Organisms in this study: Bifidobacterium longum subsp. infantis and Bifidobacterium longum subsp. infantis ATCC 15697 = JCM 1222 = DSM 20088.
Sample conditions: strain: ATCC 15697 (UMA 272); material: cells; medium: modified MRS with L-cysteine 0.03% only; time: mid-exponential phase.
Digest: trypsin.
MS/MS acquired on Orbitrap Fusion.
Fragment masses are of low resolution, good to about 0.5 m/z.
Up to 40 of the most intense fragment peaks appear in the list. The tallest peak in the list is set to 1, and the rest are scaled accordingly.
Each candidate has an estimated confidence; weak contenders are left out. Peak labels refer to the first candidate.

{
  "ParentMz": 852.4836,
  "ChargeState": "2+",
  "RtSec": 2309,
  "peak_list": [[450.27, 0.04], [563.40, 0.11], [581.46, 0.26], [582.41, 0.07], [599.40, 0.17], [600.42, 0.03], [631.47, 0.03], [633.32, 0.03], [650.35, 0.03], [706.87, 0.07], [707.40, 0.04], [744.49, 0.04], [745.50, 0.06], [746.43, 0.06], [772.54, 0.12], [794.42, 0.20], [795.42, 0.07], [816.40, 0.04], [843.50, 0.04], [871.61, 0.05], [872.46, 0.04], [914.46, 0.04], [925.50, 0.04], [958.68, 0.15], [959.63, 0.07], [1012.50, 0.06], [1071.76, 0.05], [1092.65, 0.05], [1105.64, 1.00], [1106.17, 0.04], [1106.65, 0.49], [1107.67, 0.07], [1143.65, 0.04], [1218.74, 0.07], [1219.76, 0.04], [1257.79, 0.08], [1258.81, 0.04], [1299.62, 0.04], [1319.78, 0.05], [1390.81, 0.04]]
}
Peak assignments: y7 (772.54) | y8 (871.61) | y9 (958.68) | y10 (1071.76) | y12 (1257.79) | b6 (633.32) | b7 (746.43) | b8-NH3 (816.40) | b9-H2O (914.46) | b11-H2O (1143.65) | parent-H2O²⁺ (843.50) | y9 iso1 (959.63) | y12 iso1 (1258.81)
Putative IDs:
- SPYVDALSVTQVLALK - good
- TLVATLPTYLNALEGK - speculative
Calculated monoisotopic mass: 1702.9505 Da
Mass error: +1.2 ppm
Bond coverage: 5 of 15
Protein match: Phosphoenolpyruvate carboxylase (Blon_0059, B7GSL1)
Protein positions: 864-879
Taxon: Bifidobacterium longum
Measured neutral mass: 1702.953 Da